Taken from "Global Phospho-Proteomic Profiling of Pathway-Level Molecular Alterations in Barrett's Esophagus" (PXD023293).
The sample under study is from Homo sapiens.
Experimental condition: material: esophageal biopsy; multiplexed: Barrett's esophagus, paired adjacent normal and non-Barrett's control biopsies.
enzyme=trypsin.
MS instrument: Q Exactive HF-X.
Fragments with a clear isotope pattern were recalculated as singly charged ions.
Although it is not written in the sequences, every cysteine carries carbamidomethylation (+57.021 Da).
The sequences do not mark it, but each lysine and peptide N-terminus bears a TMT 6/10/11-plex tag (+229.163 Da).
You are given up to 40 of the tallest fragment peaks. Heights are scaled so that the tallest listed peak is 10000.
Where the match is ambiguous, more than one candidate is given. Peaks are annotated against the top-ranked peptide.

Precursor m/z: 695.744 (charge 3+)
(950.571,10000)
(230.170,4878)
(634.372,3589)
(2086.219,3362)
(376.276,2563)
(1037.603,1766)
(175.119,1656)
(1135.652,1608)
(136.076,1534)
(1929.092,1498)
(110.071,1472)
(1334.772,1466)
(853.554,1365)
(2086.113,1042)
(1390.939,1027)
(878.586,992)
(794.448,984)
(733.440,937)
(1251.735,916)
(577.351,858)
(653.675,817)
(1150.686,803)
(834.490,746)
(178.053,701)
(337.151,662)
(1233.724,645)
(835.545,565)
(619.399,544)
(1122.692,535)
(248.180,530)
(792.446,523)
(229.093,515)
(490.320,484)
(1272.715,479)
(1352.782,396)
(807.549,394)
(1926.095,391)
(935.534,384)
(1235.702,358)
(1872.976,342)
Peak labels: y1 (376.28), y2 (490.32), y3 (577.35), y4 (634.37), y5 (733.44), y6 (834.49), y7 (935.53), y9 (1135.65), b3 (835.55), b4 (950.57), b5 (1037.60), b6 (1150.69), b7 (1251.74), b8 (1352.78), b7-H2O (1233.72), b8-H2O (1334.77), a3 (807.55), a6 (1122.69), intact tag (230.17)
Best match: KFTN[Deamidated]SLTTVGSNK
Probability: 99%
Formula: C84[13C]12H160N19[15N]3O28
Theoretical neutral mass: 2084.2086 Da
Explained intensity: 62%
Cleavages seen: 10 of 12
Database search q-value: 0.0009
Protein: Protein NOXP20 (FAM114A1, Q8IWE2)
Position in protein: 503-515
Species: Homo sapiens
Neutral mass: 2084.210 Da